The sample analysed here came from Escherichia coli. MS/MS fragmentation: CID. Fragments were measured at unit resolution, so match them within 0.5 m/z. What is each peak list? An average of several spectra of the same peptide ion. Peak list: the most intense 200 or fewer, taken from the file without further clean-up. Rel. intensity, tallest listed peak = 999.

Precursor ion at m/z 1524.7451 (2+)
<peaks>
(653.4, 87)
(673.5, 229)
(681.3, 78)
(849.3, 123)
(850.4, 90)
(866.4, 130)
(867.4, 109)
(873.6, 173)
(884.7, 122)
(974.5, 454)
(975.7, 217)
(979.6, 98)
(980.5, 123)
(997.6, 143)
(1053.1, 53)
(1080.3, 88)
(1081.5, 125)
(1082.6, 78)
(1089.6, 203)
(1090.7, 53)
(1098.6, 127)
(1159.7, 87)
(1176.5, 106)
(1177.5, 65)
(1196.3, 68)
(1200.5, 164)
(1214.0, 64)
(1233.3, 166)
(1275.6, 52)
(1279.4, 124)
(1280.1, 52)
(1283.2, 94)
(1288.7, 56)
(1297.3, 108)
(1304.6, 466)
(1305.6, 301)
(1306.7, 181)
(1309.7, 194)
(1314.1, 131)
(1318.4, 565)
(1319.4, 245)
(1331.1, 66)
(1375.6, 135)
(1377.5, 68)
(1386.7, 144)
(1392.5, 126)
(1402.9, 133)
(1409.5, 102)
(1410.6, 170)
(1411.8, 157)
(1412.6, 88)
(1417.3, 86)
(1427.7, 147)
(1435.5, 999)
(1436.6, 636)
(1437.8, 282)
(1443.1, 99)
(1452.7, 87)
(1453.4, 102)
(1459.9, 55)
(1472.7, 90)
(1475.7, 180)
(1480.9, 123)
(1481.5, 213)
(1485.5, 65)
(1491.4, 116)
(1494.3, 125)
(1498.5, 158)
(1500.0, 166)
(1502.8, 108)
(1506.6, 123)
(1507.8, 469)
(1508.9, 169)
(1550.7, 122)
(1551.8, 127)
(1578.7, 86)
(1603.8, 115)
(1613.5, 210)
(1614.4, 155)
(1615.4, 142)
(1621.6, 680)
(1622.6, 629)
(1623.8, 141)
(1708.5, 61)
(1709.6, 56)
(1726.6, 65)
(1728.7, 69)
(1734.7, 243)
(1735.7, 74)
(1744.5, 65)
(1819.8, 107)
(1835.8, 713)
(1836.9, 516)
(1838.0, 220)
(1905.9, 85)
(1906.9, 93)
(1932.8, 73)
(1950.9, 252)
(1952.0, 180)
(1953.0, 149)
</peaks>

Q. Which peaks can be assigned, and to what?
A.
y5	673.5
y7	873.6
y8	974.5
y9	1089.6
y11	1304.6
y12	1435.5
y13	1550.7
y14	1621.6
y15	1734.7
y16	1835.8
y17	1950.9
y22^2	1233.3
y24^2	1318.4
y25^2	1375.6
b10	997.6
b11	1098.6
b14	1427.7
y10-NH3	1200.5
y17-H2O	1932.8
b7-NH3	681.3
b9-H2O	866.4
b10-H2O	979.6
b10-NH3	980.5
b11-NH3	1081.5
b14-NH3	1410.6
b17-H2O	1726.6
b11-NH3 13C	1082.6
y9 13C	1090.7
y11 13C	1305.6
y12 13C	1436.6
y13 13C	1551.8
y14 13C	1622.6
y15 13C	1735.7
y16 13C	1836.9
y17 13C	1952.0

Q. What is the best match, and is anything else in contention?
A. NIADAVNSVLTDTIADMSQDTSIHEFIK (secure)

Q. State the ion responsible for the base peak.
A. The peak at m/z 1435.5 is y12: the last 12 residues (MSQDTSIHEFIK), charge 1+.